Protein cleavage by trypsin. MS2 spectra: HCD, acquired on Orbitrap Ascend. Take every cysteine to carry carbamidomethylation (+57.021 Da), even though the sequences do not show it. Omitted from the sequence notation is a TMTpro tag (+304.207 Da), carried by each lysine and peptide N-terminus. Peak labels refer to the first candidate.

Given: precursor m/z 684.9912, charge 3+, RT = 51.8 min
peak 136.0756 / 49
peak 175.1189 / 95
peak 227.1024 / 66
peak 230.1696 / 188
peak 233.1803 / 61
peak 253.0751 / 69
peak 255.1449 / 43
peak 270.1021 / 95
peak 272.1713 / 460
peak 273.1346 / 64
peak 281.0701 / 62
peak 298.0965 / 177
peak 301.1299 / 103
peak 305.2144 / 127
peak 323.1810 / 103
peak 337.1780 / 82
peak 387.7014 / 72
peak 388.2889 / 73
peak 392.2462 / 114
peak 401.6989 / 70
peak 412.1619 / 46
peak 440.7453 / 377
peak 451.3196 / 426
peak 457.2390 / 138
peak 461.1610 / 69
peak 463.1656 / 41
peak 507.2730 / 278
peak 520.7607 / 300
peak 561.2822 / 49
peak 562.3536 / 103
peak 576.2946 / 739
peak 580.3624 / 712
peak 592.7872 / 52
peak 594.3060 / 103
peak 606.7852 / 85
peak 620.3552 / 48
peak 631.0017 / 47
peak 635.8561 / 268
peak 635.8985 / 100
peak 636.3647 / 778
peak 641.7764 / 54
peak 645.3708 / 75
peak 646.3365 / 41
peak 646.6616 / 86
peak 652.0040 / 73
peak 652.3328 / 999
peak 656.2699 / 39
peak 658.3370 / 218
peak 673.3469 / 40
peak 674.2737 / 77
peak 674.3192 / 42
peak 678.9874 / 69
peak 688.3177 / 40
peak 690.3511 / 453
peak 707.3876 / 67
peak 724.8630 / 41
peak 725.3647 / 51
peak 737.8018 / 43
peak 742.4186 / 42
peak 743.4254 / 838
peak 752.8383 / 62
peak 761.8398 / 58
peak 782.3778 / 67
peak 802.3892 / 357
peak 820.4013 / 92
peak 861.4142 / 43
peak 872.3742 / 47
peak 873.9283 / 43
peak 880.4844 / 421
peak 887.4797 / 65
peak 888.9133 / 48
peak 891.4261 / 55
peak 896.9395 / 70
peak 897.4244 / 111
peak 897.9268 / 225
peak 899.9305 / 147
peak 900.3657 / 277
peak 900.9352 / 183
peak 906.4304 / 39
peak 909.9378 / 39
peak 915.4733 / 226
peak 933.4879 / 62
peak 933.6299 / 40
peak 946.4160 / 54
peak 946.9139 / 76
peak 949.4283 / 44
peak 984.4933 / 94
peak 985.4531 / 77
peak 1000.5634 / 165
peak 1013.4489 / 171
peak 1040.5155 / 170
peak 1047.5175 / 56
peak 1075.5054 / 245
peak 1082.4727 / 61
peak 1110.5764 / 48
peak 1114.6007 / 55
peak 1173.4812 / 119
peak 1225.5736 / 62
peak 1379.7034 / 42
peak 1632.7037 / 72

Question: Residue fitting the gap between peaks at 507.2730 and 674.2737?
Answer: Spacing 167.0007 -> serine (S) with phosphorylation, residue mass 166.9984.

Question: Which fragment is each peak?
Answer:
immonium Y	136.0756
int PE	227.1024
int CH-CO	270.1021
int HY-CO	273.1346
int CH	298.0965
int HY	301.1299
intact tag	305.2144
b1	392.2462
y4^2+	440.7453
y1	451.3196
int CHY	461.1610
b2	507.2730
y5^2+	520.7607
y2-H2O	562.3536
b3-H3PO4	576.2946
y2	580.3624
b8-H3PO4^2+	606.7852
p-H3PO4^3+	652.3328
b4-H3PO4	673.3469
b3	674.2737
p-H2O^3+	678.9874
b9-H3PO4^2+	688.3177
y8^2+	690.3511
y9-H3PO4^2+	724.8630
y9-H3PO4^2+ isotope	725.3647
y3	743.4254
b10-H3PO4^2+	752.8383
y10-H3PO4^2+	782.3778
b5-H3PO4	802.3892
a5	872.3742
y4	880.4844
b5	900.3657
b6-H3PO4	915.4733
a6	985.4531
b6	1013.4489
y5	1040.5155
b7-H3PO4	1075.5054
b7	1173.4812
y8	1379.7034

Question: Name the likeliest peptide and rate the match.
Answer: SDS[Phospho]PEICHYEK
ID confidence: 99%
Next best: none

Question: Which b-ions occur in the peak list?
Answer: b1, b2, b3, b5, b6 and b7.